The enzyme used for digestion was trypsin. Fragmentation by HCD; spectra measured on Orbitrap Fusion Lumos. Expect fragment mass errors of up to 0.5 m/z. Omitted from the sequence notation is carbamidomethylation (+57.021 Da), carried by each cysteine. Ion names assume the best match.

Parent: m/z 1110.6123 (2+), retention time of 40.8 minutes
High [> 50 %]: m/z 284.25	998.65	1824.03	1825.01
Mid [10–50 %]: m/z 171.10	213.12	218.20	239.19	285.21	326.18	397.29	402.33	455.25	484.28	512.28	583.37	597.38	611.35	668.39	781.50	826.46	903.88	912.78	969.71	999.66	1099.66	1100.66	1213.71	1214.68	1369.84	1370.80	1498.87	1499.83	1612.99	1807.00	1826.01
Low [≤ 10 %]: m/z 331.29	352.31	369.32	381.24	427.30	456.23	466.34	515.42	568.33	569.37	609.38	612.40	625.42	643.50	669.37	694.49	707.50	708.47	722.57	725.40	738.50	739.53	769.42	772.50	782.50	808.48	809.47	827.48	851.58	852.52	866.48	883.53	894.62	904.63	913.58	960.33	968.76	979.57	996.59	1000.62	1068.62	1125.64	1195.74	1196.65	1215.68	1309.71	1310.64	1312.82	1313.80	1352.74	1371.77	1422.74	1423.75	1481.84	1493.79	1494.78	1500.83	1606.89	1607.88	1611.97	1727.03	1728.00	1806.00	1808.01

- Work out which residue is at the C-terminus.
  K, that is, lysine.

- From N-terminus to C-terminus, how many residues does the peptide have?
  21 residues long.

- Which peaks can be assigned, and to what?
  y2 = 218.20, y3 = 331.29, y4 = 402.33, y5 = 515.42, y6 = 643.50, y7 = 772.50, y9 = 998.65, y10 = 1099.66, y11 = 1213.71, y12 = 1312.82, y13 = 1369.84, y14 = 1498.87, y15 = 1611.97, y16 = 1727.03, y17 = 1824.03, y17^2 = 912.78, b2 = 171.10, b3 = 284.25, b4 = 397.29, b6 = 609.38, b7 = 722.57, b8 = 851.58, y6-H2O = 625.42, y8-H2O = 883.53, y11-H2O = 1195.74, y11-NH3 = 1196.65, y13-NH3 = 1352.74, y14-NH3 = 1481.84, y17-H2O = 1806.00, y17-NH3 = 1807.00, a4 = 369.32, a5 = 466.34, a7 = 694.49, y9 iso1 = 999.66, y10 iso1 = 1100.66, y11 iso1 = 1214.68, y12 iso1 = 1313.80, y13 iso1 = 1370.80, y14 iso1 = 1499.83, y15 iso1 = 1612.99, y16 iso1 = 1728.00, y17-NH3 iso1 = 1808.01, y17 iso1 = 1825.01

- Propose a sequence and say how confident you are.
  GLLLPDLEGVNTPEEQIAIAK, probability 99%

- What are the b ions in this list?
  b2, b3, b4, b6, b7 and b8.

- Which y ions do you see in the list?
  y2, y3, y4, y5, y6, y7, y9, y10, y11, y12, y13, y14, y15, y16 and y17.

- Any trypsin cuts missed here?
  Zero.